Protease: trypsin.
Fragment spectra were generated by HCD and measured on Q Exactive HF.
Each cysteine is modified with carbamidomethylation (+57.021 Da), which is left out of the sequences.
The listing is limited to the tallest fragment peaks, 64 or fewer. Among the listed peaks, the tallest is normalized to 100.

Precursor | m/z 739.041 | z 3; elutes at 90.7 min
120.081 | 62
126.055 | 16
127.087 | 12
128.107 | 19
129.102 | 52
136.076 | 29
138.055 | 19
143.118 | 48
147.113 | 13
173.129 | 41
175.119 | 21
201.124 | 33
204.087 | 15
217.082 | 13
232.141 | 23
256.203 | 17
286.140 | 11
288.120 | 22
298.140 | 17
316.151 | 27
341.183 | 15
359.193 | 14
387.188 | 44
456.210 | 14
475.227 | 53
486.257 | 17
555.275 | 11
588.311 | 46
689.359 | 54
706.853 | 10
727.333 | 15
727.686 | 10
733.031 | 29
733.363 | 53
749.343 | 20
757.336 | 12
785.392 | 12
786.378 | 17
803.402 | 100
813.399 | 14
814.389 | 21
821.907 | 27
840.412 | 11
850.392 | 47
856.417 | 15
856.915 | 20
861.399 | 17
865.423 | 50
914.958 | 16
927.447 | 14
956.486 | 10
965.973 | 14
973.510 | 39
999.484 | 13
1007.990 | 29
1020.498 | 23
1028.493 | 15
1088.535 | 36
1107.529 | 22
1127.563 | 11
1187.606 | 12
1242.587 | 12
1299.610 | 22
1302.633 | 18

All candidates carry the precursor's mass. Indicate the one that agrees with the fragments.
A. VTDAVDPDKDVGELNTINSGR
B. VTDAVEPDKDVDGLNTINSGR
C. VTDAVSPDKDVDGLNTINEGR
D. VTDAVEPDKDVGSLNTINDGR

Option: C; peptide: VTDAVSPDKDVDGLNTINEGR.

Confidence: confident, 99%
Assignments: 173.129 a2, 175.119 y1, 201.124 b2, 217.082 int TD, 232.141 y2, 286.140 int DAV, 288.120 int TDA, 298.140 b3-18, 316.151 b3, 341.183 int PDK, 359.193 a4, 387.188 b4, 456.210 int PDKD, 475.227 y4, 486.257 b5, 555.275 b6-18, 588.311 y5, 689.359 y6, 706.853 b14(2+), 733.031 p-18(3+), 733.363 p-17(3+), 785.392 y7-18, 786.378 y7-17, 803.402 y7, 813.399 y15-17(2+), 814.389 b16(2+), 821.907 y15(2+), 856.417 y16-18(2+), 856.915 y16-17(2+), 865.423 y16(2+), 914.958 y17(2+), 956.486 y9-17, 973.510 y9, 999.484 y19-17(2+), 1007.990 y19(2+), 1028.493 b10, 1088.535 y10, 1127.563 b11, 1187.606 y11, 1242.587 b12, 1299.610 b13, 1302.633 y12